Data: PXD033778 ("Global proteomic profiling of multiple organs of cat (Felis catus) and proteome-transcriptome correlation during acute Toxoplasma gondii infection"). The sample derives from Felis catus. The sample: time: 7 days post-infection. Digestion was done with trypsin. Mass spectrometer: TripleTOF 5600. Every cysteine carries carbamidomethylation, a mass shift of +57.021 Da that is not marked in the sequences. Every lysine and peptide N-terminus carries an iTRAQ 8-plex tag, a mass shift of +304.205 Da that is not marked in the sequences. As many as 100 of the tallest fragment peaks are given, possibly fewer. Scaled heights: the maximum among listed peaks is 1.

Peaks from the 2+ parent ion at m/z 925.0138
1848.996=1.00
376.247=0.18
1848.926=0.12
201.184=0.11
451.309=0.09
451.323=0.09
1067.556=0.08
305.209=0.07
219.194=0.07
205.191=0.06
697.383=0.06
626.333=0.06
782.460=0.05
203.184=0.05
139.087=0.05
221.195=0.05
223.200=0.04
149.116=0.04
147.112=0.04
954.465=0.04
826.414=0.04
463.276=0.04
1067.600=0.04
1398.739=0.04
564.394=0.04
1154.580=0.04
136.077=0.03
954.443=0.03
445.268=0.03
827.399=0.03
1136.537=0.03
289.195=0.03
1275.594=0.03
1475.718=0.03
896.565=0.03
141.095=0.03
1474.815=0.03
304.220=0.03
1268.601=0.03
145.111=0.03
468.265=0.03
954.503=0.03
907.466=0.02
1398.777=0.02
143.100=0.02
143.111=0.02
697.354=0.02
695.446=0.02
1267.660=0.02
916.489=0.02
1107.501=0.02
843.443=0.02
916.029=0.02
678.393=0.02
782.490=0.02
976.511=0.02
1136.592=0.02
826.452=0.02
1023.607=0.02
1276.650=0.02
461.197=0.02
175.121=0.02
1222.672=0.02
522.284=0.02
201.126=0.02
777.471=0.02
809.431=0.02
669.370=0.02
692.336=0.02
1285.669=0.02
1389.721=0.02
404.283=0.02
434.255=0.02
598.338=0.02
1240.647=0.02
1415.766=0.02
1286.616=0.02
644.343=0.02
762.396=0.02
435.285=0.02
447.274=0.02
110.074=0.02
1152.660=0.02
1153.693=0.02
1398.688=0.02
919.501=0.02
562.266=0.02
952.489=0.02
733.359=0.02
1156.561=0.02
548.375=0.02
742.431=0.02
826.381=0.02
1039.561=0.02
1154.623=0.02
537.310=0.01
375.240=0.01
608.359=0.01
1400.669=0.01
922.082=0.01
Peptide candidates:
  ASYAEQLSMLK (0.99)
Elemental formula: C68[13C]14H137N19[15N]2O24S | Intensity explained: 26% | Backbone bonds with an ion: 10 of 10 | From protein: Nuclear mitotic apparatus protein 1 N-terminal hook domain-containing protein (NUMA1, A0ABI8A9V2) | Residues: 1441-1451 | Taxon: Felis catus | Measured neutral mass: 1848.013 Da
Ions assigned: immonium Y = 136.08, intact tag = 305.21, b1 = 376.25, a2 = 435.29, b2-H2O = 445.27, y1 = 451.32, b2 = 463.28, y2 = 564.39, a3 = 598.34, b3 = 626.33, y3 = 695.45, b4 = 697.38, y4 = 782.46, b5 = 826.41, parent-H2O 2+ = 916.03, parent-NH3 2+ = 916.49, b6 = 954.47, y6 = 1023.61, a7 = 1039.56, b7 = 1067.56, b8-H2O = 1136.59, y7 = 1152.66, b8 = 1154.58, b9-NH3 = 1268.60, b10 = 1398.74